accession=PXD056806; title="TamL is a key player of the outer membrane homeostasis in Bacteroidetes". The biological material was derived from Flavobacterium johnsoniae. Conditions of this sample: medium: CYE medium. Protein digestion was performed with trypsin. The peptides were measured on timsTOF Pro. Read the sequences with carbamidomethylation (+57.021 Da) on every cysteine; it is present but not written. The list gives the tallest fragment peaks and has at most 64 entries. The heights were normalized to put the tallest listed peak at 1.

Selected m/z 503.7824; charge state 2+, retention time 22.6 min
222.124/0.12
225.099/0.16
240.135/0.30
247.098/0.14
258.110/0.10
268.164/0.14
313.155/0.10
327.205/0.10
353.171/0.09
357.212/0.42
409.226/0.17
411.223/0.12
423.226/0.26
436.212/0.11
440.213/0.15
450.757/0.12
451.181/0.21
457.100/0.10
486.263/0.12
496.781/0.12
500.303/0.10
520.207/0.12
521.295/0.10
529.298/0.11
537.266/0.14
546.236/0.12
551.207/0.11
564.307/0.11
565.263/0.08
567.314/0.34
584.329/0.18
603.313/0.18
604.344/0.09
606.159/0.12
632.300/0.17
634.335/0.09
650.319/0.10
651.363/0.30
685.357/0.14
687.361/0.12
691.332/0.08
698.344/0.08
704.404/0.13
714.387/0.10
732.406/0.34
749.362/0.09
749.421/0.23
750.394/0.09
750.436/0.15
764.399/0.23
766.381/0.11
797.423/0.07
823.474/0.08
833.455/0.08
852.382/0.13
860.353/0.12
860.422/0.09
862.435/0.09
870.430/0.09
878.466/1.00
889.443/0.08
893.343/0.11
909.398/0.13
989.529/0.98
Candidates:
1) KEVINFEK, probability 95%
PTMs: none
Theoretical neutral mass: 1005.5495 Da
Matched intensity: 32%
Source protein: GTPase HflX (hflX, A0A1J7BV49)
Species: Flavobacterium johnsoniae
What each peak is: 423.226 = y3, 537.266 = y4, 749.421 = y6, 878.466 = y7, 357.212 = b3, 584.329 = b5, 732.406 = y6-17, 240.135 = b2-18, 567.314 = b5-17, 714.387 = b6-17, 327.205 = int(VIN)